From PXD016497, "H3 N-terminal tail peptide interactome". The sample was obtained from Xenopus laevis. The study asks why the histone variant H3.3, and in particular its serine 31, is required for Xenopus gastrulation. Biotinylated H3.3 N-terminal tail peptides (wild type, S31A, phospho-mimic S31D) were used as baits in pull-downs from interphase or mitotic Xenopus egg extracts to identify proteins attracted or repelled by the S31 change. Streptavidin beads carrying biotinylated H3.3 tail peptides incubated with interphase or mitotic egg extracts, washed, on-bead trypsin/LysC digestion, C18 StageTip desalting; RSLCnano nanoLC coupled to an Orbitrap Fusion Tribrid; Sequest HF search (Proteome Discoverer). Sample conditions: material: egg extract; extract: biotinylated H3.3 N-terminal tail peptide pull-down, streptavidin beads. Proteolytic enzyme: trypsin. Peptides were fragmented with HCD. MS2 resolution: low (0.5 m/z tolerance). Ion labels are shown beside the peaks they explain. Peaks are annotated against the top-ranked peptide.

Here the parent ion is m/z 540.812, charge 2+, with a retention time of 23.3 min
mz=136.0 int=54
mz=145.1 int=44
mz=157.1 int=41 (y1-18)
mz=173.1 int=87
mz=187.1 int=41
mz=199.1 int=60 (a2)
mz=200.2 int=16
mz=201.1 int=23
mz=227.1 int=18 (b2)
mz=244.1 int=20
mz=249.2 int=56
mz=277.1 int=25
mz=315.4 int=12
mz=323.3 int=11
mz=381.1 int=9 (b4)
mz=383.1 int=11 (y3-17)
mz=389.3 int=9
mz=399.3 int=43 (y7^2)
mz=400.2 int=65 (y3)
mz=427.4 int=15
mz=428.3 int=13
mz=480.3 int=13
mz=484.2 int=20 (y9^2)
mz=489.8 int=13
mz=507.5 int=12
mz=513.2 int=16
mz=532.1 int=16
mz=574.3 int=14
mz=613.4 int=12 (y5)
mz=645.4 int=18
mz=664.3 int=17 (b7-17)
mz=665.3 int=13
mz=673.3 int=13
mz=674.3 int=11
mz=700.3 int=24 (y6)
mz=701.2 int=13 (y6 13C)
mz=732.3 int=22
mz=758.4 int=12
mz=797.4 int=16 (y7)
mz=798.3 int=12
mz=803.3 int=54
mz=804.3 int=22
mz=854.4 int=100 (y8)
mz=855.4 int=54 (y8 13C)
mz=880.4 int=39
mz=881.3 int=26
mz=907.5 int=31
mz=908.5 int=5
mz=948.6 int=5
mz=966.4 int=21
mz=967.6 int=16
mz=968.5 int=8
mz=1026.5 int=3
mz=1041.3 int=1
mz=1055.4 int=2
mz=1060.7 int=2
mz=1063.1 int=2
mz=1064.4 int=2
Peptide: ILGPSNVPQR
Posterior probability: 99%
Monoisotopic mass: 1079.6087 Da
Share of listed intensity explained: 37%
Backbone bonds with an ion: 6 of 9
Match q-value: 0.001
Residues whose order the peaks leave open: N6-V7, P8-R10